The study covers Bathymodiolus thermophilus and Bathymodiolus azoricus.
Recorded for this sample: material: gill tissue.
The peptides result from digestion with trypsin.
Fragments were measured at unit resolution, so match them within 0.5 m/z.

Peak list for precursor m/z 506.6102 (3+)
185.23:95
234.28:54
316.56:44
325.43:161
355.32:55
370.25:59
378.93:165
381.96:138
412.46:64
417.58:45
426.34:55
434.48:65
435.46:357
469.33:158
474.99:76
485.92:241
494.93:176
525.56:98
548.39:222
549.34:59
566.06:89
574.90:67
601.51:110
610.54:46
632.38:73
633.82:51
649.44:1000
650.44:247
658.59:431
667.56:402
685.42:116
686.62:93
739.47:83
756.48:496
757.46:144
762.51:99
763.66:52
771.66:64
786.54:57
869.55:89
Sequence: ALNAVTDAITNSLSK (very strong, 99%)
Monoisotopic mass: 1516.8097 Da | Mass error: -0.6 ppm | Cleavages seen: 11 of 14 | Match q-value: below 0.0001 | Measured neutral mass: 1516.809 Da | Residues whose order the peaks leave open: A1-L2, S12-L13, S14-K15
Ions assigned:
- 185.23: b2
- 234.28: y2
- 325.43: y6^2+
- 370.25: b4
- 378.93: b8^2+
- 381.96: y7^2+
- 417.58: y8^2+
- 426.34: b9-18^2+
- 434.48: y4
- 435.46: b9^2+
- 469.33: b5
- 474.99: y9^2+
- 485.92: b10^2+
- 525.56: y10^2+
- 548.39: y5
- 549.34: y5 isotope
- 566.06: y11-18^2+
- 574.90: y11^2+
- 601.51: y12-18^2+
- 610.54: y12^2+
- 632.38: y6-17
- 633.82: b13-18^2+
- 649.44: y6
- 650.44: y6 isotope
- 658.59: y13-18^2+
- 667.56: y13^2+
- 685.42: b7
- 739.47: b8-17
- 756.48: b8
- 757.46: b8 isotope
- 762.51: y7
- 763.66: y7 isotope
- 869.55: b9